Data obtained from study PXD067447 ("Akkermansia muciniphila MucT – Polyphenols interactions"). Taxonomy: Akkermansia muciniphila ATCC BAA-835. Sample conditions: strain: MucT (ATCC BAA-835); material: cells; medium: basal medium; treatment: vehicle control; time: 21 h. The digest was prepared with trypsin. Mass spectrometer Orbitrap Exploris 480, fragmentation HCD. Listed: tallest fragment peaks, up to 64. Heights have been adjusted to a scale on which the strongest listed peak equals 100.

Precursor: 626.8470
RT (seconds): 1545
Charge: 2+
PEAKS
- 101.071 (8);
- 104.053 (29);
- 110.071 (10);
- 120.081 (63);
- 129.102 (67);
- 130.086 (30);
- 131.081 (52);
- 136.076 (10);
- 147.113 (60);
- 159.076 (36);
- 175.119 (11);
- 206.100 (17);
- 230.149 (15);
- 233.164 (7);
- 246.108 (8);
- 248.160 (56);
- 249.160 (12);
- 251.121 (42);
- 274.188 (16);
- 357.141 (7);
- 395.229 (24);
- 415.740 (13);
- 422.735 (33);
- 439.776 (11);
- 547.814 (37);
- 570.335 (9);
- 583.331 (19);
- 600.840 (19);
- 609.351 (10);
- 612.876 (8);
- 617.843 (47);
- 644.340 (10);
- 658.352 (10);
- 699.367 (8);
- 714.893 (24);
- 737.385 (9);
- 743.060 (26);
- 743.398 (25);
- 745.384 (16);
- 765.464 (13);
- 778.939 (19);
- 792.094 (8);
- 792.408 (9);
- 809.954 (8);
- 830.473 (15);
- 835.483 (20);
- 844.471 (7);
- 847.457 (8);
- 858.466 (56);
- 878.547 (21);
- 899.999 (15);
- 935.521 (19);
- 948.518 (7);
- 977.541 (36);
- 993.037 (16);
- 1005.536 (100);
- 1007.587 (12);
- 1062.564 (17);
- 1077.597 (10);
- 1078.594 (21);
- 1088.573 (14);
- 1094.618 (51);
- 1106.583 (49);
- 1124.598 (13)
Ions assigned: 147.113 is y1; 248.160 is y2; 395.229 is y3; 765.464 is y6; 878.547 is y7; 439.776 is y7^2; 1007.587 is y8; 1094.618 is y9; 547.814 is y9^2; 583.331 is y10^2; 159.076 is b2; 246.108 is b3; 644.340 is b6; 745.384 is b7; 858.466 is b8; 1005.536 is b9; 1106.583 is b10; 129.102 is y1-H2O; 130.086 is y1-NH3; 230.149 is y2-H2O; 1077.597 is y9-NH3; 357.141 is b4-H2O; 1088.573 is b10-H2O; 131.081 is a2; 830.473 is a8; 977.541 is a9; 1078.594 is a10; 617.843 is p-H2O^2; 120.081 is imm(F)
Peptide matches:
- SASELRTLFTK, firm
PTMs: none; Precursor mass error: -2.3 ppm; Explained intensity: 65%; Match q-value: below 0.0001; Taxon: Akkermansia muciniphila; Precursor neutral mass: 1251.679 Da